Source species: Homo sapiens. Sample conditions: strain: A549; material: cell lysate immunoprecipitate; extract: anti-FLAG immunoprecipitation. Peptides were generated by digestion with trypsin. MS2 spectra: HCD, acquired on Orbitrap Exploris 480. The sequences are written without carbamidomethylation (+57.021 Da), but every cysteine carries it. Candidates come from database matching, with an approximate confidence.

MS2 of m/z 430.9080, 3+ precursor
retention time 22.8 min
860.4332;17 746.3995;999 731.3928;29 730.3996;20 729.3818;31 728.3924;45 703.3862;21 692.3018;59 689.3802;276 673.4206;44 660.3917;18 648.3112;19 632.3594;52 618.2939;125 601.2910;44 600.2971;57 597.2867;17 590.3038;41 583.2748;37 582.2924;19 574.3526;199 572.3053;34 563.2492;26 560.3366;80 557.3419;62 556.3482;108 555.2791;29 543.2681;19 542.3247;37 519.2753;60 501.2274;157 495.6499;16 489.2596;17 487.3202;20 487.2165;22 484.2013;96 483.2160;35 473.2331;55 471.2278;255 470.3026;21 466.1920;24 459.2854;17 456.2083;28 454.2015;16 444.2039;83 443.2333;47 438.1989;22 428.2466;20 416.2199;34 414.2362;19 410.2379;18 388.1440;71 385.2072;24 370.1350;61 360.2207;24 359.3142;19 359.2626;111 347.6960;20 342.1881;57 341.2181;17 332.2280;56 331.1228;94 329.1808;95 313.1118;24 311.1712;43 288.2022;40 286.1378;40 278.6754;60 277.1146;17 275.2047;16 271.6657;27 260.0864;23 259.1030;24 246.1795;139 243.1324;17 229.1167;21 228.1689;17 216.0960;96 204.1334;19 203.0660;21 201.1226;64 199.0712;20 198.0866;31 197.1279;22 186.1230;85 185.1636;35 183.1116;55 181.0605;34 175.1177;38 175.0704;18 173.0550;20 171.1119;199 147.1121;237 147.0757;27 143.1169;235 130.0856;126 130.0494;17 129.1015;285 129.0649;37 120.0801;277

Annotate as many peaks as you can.
129.1015 y1-H2O | 120.0801 imm F | 471.2278 b4 | 147.1121 y1 | 130.0856 y1-NH3 | 618.2939 b5 | 560.3366 y5 | 342.1881 b3 | 332.2280 y3 | 443.2333 a4 | 673.4206 y6 | 590.3038 a5 | 542.3247 y5-H2O | 271.6657 y5-H2O++ | 860.4332 b7 | 454.2015 b4-NH3 | 275.2047 y2

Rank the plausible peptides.
RANEFLEVGKK (almost certain, 99%)
Further peaks fit a co-eluting peptide: LGDSQLVK/2 at m/z 430.25, with 171.1119 b2 | 246.1795 y2 | 286.1378 b3 | 359.2626 y3 | 487.3202 y4 | 501.2274 b5 | 574.3526 y5 | 689.3802 y6 | 746.3995 y7